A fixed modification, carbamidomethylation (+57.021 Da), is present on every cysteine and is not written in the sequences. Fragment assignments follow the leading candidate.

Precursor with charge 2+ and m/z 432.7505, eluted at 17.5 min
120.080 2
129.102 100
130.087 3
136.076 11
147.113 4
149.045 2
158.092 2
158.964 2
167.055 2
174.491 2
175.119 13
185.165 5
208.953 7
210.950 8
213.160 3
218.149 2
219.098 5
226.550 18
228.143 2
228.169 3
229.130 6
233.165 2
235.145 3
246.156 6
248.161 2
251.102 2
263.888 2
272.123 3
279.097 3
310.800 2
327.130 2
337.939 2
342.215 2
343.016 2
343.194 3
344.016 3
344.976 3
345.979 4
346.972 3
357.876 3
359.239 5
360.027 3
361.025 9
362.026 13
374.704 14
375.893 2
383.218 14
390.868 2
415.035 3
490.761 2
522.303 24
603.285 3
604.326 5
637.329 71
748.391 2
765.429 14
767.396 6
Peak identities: 175.119 (y1); 246.156 (y2); 359.239 (y3); 522.303 (y4); 637.329 (y5); 765.429 (y6); 383.218 (y6(2+)); 228.169 (b2); 343.194 (b3); 158.092 (y1-17); 228.143 (y2-18); 229.130 (y2-17); 342.215 (y3-17); 748.391 (y6-17); 374.704 (y6-17(2+)); 251.102 (DY-28 internal); 279.097 (DY internal); 136.076 (imm(Y))
Peptide call: VKDYLAR
How sure: 99%
Other candidates: none
Elemental formula: C39H65N11O11 | Error: -0.1 ppm | Bond coverage: 6 of 6 | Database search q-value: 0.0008 | Observed mass: 863.486 Da | Order not shown by the fragments: none

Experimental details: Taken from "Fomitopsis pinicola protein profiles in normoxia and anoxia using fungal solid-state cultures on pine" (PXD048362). Species: Fomitopsis pinicola. Digestion protease: trypsin. Instrument = Orbitrap Exploris 480.